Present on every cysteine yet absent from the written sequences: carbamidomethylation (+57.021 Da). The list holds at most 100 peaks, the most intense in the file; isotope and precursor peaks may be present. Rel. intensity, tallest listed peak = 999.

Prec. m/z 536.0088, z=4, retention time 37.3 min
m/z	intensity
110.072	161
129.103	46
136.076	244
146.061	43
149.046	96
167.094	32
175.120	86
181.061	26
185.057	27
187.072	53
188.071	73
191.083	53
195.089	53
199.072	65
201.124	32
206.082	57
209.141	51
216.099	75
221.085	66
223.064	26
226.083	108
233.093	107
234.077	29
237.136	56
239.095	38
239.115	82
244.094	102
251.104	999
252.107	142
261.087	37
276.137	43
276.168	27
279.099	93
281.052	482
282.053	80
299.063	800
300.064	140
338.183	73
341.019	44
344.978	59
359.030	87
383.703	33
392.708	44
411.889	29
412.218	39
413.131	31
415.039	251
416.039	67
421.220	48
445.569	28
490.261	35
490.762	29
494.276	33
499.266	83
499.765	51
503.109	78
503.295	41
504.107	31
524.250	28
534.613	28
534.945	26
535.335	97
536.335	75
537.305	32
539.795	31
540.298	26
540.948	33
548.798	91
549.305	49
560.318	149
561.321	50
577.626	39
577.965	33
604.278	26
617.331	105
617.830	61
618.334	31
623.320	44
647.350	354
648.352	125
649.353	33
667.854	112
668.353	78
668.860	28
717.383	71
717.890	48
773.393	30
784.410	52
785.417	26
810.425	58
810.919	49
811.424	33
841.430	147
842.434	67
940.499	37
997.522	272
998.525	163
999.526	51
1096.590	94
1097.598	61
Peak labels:
175.120,y1
276.168,y2
503.295,y4
560.318,y5
647.350,y6
784.410,y7
392.708,y7++
841.430,y8
421.220,y8++
940.499,y9
997.522,y10
499.266,y10++
1096.590,y11
548.798,y11++
617.331,y12++
411.889,y12+++
667.854,y13++
445.569,y13+++
717.383,y14++
810.425,y16++
279.099,b2
383.703,y7-H2O++
412.218,y8-H2O++
490.261,y10-H2O++
539.795,y11-H2O++
773.393,y15-NH3++
261.087,b2-H2O
251.104,a2
167.094,internal-GH-CO
187.072,internal-EG
195.089,internal-GH
201.124,internal-VT
209.141,internal-HV-CO
216.099,internal-NE-CO
226.083,internal-NE-H2O
237.136,internal-HV
239.115,internal-TH
244.094,internal-NE
338.183,internal-VTH
110.072,imm. H
136.076,imm. Y
252.107,a2 isotope
490.762,y10-H2O++ isotope
499.765,y10++ isotope
540.298,y11-H2O++ isotope
549.305,y11++ isotope
561.321,y5 isotope
617.830,y12++ isotope
618.334,y12++ 2nd isotope
648.352,y6 isotope
649.353,y6 2nd isotope
668.353,y13++ isotope
668.860,y13++ 2nd isotope
717.890,y14++ isotope
785.417,y7 isotope
842.434,y8 isotope
998.525,y10 isotope
999.526,y10 2nd isotope
1097.598,y11 isotope
Putative peptide: DYNEGEVTHVGVGHSGNITR (confident)
PTMs: none
Chemical formula: C89H137N29O33
Intensity explained: 61%
Backbone bonds with an ion: 15 of 19
Taxon: Homo sapiens

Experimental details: Source organism: Homo sapiens. Tandem mass spectra were obtained by HCD.